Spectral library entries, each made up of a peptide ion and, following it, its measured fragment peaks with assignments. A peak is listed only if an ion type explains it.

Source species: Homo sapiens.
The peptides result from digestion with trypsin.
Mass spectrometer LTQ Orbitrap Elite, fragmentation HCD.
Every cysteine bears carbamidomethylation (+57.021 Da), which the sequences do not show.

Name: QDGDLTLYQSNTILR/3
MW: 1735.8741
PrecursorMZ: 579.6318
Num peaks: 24
136.075 100 immonium Y
175.119 13 y1
244.093 4 b2
288.203 5 y2
292.130 10 internal YQ
398.129 5 b4-H2O
399.113 4 b4-NH3
401.288 5 y3
407.232 6 y7-H2O 2+
416.138 9 b4
502.332 6 y4
529.223 6 b5
612.263 11 b6-H2O
613.247 6 b6-NH3
616.372 12 y5
630.270 8 b6
703.409 48 y6
725.341 6 b7-H2O
726.334 5 b7-NH3
743.353 5 b7
813.455 9 y7-H2O
814.437 15 y7-NH3
831.469 30 y7
994.527 17 y8
Assignment confidence: 0.99